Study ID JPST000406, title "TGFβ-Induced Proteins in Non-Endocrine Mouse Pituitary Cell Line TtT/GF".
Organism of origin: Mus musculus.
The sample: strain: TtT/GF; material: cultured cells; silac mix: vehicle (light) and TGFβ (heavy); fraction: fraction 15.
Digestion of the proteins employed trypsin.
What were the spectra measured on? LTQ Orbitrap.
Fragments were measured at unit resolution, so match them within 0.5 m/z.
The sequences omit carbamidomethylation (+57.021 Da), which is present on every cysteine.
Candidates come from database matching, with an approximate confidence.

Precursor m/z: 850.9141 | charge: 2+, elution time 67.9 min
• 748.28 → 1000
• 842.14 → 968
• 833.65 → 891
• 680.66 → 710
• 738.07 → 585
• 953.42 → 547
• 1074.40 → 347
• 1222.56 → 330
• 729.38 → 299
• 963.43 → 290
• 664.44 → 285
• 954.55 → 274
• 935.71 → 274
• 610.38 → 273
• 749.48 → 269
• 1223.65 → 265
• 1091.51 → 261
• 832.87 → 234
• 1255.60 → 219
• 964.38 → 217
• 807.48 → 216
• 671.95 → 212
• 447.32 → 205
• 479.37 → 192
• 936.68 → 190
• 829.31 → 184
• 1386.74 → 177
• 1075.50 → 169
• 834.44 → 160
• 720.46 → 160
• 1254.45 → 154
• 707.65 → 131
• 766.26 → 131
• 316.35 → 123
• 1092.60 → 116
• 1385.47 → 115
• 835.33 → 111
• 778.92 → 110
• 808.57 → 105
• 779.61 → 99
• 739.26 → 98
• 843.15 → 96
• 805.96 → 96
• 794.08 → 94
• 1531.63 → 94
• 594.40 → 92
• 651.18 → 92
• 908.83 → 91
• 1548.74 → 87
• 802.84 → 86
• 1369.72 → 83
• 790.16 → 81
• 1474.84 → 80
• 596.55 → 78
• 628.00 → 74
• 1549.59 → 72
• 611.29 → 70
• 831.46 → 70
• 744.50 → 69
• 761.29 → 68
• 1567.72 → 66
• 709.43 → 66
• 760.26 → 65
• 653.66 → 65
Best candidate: LLDHMQNTPGFMYK[Label:13C(6)] [99%]
PTMs: a heavy SILAC label on K14 | Explained intensity: 59% | Cleavages seen: 11 of 13 | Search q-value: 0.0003 | Protein match: ATP-dependent RNA helicase DDX18 (Ddx18, Q8K363) | Residues: 302-315 | Taxon: Mus musculus | Observed mass: 1699.814 Da | Order not fixed by the main ion series: N7-T8
Ion assignments: 316.35 (y(2)); 447.32 (y(3)); 594.40 (y(4)); 651.18 (y(5)); 748.28 (y(6)); 963.43 (y(8)); 1091.51 (y(9)); 1222.56 (y(10)); 680.66 (y(11)^2+); 1474.84 (y(12)); 479.37 (b(4)); 610.38 (b(5)); 953.42 (b(8)); 1254.45 (b(11)); 628.00 (b(11)^2+); 1385.47 (b(12)); 1548.74 (b(13)); 831.46 (y(7)-H2O); 1074.40 (y(9)-NH3); 720.46 (b(6)-H2O); 1531.63 (b(13)-NH3); 738.07 (y(12)^2+ or b(6)); 842.14 (prec-H2O^2+); 611.29 (b(5) M+1); 954.55 (b(8) M+1); 964.38 (y(8) M+1); 1075.50 (y(9)-NH3 M+1); 1092.60 (y(9) M+1); 1223.65 (y(10) M+1); 1549.59 (b(13) M+1)